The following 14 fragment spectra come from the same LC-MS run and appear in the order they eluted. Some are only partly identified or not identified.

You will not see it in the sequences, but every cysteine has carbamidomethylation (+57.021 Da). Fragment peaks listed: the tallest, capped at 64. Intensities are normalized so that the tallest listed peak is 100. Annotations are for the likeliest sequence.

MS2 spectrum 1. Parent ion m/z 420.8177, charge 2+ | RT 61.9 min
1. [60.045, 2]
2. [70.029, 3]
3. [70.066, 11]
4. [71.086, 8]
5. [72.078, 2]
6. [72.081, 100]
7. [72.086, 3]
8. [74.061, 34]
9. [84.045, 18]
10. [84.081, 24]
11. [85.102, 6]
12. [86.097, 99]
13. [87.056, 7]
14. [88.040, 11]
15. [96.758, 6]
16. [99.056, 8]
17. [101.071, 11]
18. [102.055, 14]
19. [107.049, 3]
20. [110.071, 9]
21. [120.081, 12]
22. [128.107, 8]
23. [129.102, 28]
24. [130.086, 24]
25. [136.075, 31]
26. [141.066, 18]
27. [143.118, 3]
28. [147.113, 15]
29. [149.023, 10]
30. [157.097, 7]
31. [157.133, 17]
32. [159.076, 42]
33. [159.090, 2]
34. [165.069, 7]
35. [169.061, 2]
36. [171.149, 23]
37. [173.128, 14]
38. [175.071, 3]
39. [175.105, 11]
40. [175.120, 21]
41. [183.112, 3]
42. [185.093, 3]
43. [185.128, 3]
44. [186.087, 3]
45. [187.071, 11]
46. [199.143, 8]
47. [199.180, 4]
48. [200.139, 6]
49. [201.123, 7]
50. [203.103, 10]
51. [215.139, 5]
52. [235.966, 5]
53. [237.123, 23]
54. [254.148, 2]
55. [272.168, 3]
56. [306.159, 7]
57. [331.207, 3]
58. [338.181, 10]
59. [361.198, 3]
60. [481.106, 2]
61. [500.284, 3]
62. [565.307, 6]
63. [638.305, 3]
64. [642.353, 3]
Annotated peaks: no assignments
Call: not identified
Measured neutral mass: 839.621 Da

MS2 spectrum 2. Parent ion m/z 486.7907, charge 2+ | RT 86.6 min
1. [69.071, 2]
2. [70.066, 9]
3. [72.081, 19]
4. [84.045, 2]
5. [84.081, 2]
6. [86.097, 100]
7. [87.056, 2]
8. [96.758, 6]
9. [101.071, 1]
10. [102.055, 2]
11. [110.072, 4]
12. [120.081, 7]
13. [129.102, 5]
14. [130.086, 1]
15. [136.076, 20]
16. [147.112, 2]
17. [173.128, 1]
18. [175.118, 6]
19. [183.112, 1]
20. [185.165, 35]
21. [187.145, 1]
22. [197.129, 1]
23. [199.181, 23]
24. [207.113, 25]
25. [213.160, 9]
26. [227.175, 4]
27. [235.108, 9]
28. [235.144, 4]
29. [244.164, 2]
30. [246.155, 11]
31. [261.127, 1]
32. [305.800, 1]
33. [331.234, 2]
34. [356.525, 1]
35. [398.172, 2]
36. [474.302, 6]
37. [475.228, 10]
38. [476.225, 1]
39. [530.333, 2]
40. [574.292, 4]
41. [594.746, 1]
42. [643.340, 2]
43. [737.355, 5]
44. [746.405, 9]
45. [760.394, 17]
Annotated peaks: y1 147.112; y3 331.234; y5 530.333; y7 746.405; b2 227.175; y1-H2O 129.102; y1-NH3 130.086; a2 199.181; imm(E-H2O) 84.045; imm(K-NH3) 84.081; imm(L/I) 86.097; imm(Q) 101.071; imm(E) 102.055
Call: LISEAQAIK
Chance of being right: 40%
Next best: something else (confidence 60%)
Measured neutral mass: 971.567 Da
Likely co-fragmented peptide: SFYVGGDAR (2+), giving y1 175.118; b2 235.108; y2 246.155; b3 398.172; y5 475.228; y6 574.292; y7 737.355

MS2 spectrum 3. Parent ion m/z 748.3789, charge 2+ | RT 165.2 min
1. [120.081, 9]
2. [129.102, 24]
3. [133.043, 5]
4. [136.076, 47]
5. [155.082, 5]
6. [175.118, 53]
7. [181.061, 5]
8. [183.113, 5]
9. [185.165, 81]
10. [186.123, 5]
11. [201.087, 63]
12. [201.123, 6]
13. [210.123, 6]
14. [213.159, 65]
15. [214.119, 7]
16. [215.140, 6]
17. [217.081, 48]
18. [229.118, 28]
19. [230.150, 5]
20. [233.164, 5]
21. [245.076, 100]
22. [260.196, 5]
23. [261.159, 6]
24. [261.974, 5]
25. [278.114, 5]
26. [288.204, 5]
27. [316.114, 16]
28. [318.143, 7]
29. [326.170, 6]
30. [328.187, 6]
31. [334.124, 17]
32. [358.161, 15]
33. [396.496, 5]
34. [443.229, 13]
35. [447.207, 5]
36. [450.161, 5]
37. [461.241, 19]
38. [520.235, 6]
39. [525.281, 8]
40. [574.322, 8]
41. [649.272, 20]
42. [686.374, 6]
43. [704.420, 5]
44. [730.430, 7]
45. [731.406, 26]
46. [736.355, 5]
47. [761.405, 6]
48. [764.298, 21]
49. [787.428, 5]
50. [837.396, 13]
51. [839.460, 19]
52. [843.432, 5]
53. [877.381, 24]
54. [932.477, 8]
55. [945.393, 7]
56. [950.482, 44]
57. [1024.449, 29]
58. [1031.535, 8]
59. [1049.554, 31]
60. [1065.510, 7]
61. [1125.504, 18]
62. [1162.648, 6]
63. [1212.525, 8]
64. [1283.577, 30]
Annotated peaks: no assignments
Call: unassigned
Measured neutral mass: 1494.743 Da

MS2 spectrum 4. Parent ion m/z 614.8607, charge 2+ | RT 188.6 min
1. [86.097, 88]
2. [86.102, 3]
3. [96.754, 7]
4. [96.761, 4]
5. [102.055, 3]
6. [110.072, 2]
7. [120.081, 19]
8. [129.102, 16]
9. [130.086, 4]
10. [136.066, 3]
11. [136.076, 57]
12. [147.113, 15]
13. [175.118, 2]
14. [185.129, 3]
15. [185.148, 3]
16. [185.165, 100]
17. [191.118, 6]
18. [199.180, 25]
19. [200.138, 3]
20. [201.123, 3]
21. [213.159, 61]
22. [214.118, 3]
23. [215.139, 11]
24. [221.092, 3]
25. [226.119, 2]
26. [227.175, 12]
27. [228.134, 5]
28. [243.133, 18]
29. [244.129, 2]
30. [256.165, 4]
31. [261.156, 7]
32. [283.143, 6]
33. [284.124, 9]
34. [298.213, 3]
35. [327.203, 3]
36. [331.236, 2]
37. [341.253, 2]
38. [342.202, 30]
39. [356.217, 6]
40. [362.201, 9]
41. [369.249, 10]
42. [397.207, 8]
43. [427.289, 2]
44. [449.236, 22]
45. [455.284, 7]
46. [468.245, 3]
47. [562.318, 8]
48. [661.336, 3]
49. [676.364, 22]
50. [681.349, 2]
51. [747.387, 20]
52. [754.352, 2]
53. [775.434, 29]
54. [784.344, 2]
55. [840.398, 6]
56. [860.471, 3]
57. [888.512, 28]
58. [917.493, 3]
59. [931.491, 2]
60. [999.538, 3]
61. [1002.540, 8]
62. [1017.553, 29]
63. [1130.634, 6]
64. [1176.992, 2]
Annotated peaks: y1 147.113; y7 747.387; y8 860.471; y10 1002.540; b2 227.175; b3 298.213; b4 369.249; y1-H2O 129.102; y1-NH3 130.086; a2 199.180; a4 341.253; internal IAA 256.165; imm(L/I) 86.097
Call: IIAALPSTDSLK
Chance of being right: 70%
Next best: something else (confidence 30%)
Measured neutral mass: 1227.707 Da
Likely co-fragmented peptide: VLELVNISTNK (2+), giving b2 213.159; y2 261.156; b3 342.202; y3 362.201; y4 449.236; b4 455.284; y5 562.318; y6 676.364; y7 775.434; y8 888.512; y9 1017.553; y10 1130.634

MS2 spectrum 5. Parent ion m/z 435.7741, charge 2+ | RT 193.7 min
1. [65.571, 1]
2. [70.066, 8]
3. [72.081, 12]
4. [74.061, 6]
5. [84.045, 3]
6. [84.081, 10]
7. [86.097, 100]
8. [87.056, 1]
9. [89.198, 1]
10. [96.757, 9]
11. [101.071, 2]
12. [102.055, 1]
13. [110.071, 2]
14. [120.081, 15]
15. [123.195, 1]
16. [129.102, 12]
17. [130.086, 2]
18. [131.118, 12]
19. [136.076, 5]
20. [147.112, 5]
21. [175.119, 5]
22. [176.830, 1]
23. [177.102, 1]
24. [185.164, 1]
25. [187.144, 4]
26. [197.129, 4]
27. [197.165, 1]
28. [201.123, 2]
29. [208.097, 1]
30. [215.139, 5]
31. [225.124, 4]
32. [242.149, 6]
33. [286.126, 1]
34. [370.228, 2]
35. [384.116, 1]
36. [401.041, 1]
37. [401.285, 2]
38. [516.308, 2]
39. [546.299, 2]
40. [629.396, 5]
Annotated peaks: no assignments
Call: no confident match
Measured neutral mass: 869.534 Da

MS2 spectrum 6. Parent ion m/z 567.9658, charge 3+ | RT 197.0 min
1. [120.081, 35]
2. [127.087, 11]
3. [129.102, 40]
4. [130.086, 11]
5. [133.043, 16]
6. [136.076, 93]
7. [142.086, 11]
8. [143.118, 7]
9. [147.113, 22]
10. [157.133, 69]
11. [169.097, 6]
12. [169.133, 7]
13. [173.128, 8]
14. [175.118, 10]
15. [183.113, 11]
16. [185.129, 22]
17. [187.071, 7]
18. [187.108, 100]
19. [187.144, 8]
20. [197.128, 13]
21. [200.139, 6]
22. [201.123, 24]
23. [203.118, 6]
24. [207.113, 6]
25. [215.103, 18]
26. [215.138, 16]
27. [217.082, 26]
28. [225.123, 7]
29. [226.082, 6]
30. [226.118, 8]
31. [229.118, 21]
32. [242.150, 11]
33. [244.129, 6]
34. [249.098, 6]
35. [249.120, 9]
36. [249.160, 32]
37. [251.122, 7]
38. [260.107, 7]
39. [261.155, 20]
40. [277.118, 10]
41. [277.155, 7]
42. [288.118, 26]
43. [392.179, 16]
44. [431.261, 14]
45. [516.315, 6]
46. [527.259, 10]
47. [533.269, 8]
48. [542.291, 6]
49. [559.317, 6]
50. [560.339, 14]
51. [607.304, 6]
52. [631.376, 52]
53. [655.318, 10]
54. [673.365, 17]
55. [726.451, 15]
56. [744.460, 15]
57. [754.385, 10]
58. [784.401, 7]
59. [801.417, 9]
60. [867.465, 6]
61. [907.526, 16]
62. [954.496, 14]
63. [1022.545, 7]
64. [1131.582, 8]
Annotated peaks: no assignments
Call: no reliable match
Measured neutral mass: 1700.876 Da
Some peaks fit a peptide that may have been co-isolated: LDYIASLNVK (2+), giving y1 147.113; b2 229.118; b3 392.179; y5 560.339; y6 631.376; y7 744.460; y8 907.526; y9 1022.545

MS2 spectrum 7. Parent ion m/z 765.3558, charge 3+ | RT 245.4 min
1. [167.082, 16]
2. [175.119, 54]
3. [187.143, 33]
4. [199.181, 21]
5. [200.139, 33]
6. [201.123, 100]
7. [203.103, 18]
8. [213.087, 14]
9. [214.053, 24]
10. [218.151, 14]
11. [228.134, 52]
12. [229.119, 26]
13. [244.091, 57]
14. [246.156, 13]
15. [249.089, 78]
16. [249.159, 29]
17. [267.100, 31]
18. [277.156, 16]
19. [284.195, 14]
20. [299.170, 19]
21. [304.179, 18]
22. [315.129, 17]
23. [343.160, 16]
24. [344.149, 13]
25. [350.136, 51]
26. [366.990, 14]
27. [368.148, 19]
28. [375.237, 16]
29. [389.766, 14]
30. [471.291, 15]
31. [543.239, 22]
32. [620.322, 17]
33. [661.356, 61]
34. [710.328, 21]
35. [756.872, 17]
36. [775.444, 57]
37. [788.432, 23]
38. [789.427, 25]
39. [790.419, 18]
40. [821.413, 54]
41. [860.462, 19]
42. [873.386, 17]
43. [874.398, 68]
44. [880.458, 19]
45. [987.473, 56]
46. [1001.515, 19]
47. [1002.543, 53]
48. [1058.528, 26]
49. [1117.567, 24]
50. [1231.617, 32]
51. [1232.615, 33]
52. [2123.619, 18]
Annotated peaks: no assignments
Call: unknown
Measured neutral mass: 2293.046 Da

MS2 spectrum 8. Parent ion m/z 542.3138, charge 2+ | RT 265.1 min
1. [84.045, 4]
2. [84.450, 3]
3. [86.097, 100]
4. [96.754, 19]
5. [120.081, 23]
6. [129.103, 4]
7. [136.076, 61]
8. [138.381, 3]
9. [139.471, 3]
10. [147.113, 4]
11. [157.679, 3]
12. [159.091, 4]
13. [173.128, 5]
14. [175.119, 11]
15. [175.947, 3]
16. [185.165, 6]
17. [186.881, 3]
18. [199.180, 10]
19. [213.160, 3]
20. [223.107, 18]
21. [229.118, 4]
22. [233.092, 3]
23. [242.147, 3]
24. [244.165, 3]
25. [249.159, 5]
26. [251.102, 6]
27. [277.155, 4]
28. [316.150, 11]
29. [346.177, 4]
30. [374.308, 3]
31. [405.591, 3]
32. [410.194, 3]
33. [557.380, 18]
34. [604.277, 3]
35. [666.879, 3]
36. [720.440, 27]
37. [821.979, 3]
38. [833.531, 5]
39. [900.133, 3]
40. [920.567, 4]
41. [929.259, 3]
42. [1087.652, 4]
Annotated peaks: no assignments
Call: unassigned
Measured neutral mass: 1082.613 Da

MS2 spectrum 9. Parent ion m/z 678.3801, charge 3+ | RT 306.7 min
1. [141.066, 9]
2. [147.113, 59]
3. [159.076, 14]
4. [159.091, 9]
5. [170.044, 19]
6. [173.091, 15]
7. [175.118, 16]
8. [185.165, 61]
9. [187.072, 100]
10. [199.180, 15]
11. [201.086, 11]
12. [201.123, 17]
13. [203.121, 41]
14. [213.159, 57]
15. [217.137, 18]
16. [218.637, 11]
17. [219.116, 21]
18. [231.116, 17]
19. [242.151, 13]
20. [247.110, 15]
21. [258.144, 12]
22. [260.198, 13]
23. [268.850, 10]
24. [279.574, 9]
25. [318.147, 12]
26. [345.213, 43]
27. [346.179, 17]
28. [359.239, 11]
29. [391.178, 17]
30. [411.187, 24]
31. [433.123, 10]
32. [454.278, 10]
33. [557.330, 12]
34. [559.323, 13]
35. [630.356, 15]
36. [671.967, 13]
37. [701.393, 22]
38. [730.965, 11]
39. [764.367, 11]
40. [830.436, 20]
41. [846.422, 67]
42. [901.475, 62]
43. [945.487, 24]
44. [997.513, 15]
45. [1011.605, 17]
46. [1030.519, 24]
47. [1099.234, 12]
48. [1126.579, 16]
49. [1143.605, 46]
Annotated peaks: no assignments
Call: no confident match
Measured neutral mass: 2032.118 Da

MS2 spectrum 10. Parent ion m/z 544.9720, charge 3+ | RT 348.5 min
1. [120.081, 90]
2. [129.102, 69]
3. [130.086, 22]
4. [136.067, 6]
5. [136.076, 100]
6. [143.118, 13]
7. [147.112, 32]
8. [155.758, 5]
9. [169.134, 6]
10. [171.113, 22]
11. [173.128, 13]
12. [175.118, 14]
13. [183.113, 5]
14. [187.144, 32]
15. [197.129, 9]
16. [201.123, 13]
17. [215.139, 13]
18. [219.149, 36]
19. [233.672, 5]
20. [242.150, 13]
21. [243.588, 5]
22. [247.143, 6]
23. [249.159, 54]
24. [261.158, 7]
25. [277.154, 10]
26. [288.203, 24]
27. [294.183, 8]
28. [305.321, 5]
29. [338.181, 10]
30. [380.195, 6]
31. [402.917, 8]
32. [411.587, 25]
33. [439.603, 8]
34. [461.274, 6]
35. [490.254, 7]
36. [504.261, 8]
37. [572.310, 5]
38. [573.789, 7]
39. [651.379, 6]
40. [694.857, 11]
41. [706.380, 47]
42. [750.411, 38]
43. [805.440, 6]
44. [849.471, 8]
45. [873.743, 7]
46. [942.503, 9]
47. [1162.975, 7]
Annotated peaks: no assignments
Call: no peptide assigned
Measured neutral mass: 1631.894 Da

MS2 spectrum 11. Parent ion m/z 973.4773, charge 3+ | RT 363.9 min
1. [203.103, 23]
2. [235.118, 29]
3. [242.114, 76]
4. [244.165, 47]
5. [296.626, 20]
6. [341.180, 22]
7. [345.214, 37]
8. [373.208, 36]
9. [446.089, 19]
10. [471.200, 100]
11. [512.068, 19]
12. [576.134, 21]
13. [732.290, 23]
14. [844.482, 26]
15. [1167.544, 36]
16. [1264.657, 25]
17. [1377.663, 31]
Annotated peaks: no assignments
Call: no peptide assigned
Measured neutral mass: 2917.410 Da

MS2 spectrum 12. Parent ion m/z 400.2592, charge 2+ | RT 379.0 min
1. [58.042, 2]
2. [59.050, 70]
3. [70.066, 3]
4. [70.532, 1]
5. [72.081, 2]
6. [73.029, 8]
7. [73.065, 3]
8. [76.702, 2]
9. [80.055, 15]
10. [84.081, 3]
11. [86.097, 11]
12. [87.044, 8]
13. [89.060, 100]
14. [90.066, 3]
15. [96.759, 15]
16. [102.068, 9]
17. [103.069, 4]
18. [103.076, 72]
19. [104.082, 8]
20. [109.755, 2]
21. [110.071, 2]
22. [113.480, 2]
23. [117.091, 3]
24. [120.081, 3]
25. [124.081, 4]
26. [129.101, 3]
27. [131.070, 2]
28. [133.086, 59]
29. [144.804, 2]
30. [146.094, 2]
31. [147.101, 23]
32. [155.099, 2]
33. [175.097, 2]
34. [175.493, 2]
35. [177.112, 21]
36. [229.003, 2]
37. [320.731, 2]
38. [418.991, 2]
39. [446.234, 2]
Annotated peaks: no assignments
Call: not identified
Measured neutral mass: 798.504 Da

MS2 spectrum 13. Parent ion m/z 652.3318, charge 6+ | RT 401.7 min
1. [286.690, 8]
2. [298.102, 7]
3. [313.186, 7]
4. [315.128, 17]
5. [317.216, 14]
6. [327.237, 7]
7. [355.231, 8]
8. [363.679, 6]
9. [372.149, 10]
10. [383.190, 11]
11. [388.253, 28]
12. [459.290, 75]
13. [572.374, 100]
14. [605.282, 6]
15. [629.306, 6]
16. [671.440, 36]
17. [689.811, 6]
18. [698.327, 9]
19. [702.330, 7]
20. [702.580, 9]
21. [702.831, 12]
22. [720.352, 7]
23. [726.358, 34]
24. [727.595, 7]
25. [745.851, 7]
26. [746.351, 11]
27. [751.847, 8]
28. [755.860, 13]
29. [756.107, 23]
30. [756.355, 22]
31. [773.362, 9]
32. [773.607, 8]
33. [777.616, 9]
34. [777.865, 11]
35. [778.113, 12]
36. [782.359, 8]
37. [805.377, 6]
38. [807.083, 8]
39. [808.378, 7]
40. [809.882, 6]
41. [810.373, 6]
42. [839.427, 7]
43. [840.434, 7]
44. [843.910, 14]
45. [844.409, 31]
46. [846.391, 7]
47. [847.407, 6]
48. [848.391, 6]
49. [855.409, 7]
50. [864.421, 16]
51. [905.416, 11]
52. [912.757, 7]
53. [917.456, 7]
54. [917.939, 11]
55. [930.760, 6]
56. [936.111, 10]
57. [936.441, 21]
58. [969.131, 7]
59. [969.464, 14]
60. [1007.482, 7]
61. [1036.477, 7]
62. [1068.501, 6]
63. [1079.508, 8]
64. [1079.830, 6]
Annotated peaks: no assignments
Call: unidentified
Measured neutral mass: 3907.947 Da

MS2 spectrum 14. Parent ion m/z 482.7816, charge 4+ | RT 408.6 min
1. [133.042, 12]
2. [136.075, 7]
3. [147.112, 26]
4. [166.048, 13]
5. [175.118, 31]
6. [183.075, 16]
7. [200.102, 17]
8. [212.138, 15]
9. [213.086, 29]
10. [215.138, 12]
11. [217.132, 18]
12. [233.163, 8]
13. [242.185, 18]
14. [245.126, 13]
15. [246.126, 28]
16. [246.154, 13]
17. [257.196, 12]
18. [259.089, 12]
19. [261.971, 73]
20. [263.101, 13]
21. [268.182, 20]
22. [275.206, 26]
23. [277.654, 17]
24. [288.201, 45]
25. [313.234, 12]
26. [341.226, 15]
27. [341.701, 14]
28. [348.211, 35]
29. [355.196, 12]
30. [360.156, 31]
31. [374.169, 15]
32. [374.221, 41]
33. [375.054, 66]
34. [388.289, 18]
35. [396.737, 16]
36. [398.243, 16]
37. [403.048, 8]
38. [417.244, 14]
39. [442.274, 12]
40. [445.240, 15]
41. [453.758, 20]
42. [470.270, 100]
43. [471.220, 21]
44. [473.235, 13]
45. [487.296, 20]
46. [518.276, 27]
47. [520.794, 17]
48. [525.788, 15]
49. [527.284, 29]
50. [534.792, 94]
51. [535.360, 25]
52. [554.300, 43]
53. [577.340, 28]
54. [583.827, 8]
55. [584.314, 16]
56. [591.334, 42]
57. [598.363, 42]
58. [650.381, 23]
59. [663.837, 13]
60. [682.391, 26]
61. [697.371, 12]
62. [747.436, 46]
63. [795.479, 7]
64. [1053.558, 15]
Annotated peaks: no assignments
Call: unknown
Measured neutral mass: 1927.097 Da

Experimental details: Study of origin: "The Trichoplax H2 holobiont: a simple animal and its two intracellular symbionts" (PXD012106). Taxon: Trichoplax sp. H2. The sample: material: whole animals. The proteins were cleaved with trypsin. Acquisition: HCD on Q Exactive.